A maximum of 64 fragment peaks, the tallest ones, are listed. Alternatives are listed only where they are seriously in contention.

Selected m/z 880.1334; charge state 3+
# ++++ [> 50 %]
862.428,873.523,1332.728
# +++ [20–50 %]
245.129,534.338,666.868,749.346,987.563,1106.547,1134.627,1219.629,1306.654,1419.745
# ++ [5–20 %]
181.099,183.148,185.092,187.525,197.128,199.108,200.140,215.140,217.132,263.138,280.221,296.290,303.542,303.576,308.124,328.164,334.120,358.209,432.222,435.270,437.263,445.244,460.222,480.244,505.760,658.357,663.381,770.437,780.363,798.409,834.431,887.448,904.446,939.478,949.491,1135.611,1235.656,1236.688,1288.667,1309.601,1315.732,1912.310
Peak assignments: 435.270 y3, 534.338 y4, 663.381 y5, 873.523 y7, 437.263 y7²⁺, 987.563 y8, 1134.627 y9, 1332.728 y11, 666.868 y11²⁺, 1419.745 y12, 749.346 b6, 862.428 b7, 480.244 b8²⁺, 1106.547 b9, 1219.629 b10, 1306.654 b11, 658.357 y11-NH3²⁺, 1288.667 b11-H2O, 834.431 a7, 185.092 internal-SP, 199.108 internal-PT, 217.132 internal-PF-CO, 245.129 internal-PF, 263.138 internal-YV, 358.209 internal-IPF, 445.244 internal-PFLS
Possible sequences:
#1 KNYVEDIPFLSPTFNPLEVFIR (confidence 99%)
PTMs: none; Chemical formula: C126H188N28O34; Calculated mass: 2637.3843 Da; Precursor mass error: -2.2 ppm; Matched intensity: 73%; Cleavages seen: 12 of 21; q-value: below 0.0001; Protein's organism: Bos taurus; Precursor neutral mass: 2637.378 Da

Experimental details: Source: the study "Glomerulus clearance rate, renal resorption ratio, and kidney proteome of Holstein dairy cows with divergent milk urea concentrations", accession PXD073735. The sample was taken from Bos taurus. The proteins had been digested by trypsin. Data acquired on Q Exactive HF.